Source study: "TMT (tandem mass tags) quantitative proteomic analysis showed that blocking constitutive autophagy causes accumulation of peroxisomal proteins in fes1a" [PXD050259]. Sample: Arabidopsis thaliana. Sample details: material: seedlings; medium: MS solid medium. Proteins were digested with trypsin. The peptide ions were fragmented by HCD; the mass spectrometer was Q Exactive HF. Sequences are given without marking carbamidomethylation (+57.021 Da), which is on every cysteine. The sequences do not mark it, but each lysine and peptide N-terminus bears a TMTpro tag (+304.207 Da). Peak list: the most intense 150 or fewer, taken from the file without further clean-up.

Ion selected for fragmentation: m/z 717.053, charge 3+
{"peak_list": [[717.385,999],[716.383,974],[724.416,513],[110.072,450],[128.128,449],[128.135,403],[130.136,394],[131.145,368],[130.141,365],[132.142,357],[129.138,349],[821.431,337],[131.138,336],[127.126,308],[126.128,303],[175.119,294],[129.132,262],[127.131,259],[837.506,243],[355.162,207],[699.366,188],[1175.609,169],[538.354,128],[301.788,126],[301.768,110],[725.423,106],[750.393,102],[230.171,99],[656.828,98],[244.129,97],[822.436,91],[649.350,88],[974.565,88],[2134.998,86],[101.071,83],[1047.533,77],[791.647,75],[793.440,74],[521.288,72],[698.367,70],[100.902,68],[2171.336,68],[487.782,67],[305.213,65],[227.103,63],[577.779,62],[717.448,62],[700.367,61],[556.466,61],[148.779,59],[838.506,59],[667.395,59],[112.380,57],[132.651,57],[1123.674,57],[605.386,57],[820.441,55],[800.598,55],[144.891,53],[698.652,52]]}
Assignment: SEQTAPEQHIGESK
Probability: 0.99
Modified residues: only the fixed ones | Formula: C79[13C]14H151N21[15N]4O32 | Intensity explained: 65% | Bonds covered: 10 of 13 | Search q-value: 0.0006
Matched peaks: 101.071 imm(Q), 110.072 imm(H), 126.128 tag reporter, 127.126 tag reporter, 127.131 tag reporter, 128.128 tag reporter, 128.135 tag reporter, 129.132 tag reporter, 129.138 tag reporter, 130.136 tag reporter, 130.141 tag reporter, 131.138 tag reporter, 131.145 tag reporter, 132.142 tag reporter, 227.103 int(PE), 305.213 tag ion, 355.162 int(PEQ), 487.782 y6^2, 521.288 b2, 538.354 y2, 649.350 b3, 656.828 b9^2, 667.395 y3, 724.416 y4, 725.423 y4+i, 750.393 b4, 793.440 a5, 821.431 b5, 822.436 b5+i, 837.506 y5, 838.506 y5+i, 974.565 y6, 1047.533 b7, 1175.609 b8